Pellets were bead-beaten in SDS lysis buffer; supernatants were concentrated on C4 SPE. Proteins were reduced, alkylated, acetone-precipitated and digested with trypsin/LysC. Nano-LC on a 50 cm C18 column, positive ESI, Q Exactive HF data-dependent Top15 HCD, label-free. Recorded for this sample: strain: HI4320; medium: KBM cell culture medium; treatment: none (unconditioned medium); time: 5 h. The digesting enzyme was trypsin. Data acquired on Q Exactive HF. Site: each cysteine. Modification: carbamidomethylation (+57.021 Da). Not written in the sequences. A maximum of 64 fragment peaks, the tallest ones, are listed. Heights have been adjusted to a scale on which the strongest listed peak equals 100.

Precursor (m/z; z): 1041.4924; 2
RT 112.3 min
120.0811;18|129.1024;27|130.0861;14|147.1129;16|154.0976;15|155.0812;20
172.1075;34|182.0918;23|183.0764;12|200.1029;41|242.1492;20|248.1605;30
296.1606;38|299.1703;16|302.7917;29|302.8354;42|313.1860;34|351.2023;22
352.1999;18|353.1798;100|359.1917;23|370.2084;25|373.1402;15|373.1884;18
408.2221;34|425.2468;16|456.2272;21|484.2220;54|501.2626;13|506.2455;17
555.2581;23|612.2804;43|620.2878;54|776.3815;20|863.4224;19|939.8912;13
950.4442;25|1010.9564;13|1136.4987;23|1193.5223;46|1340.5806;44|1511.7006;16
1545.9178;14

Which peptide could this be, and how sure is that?
QALGMAGIFGGESSGVNEETK (confidence 0.99)

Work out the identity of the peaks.
353.1798  b4-NH3
484.2220  b5-NH3
620.2878  y5
1193.5223  y12
1340.5806  y13
612.2804  b7-NH3
200.1029  b2
296.1606  b3-NH3
313.1860  b3
172.1075  a2
248.1605  y2
129.1024  y1-H2O
370.2084  b4
950.4442  y9
359.1917  y3-H2O
1136.4987  y11
182.0918  b2-H2O
555.2581  b6-NH3
242.1492  internal ALG
776.3815  y7
863.4224  y8
352.1999  b4-H2O
373.1884  internal ALGM
120.0811  immonium F
506.2455  y4
147.1129  y1
130.0861  y1-NH3
183.0764  b2-NH3

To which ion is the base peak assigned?
mz=353.1798; ion=b4-NH3; description=the first 4 residues (QALG), charge 1+ after loss of ammonia

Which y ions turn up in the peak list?
y1, y2, y4, y5, y7, y8, y9, y11, y12 and y13.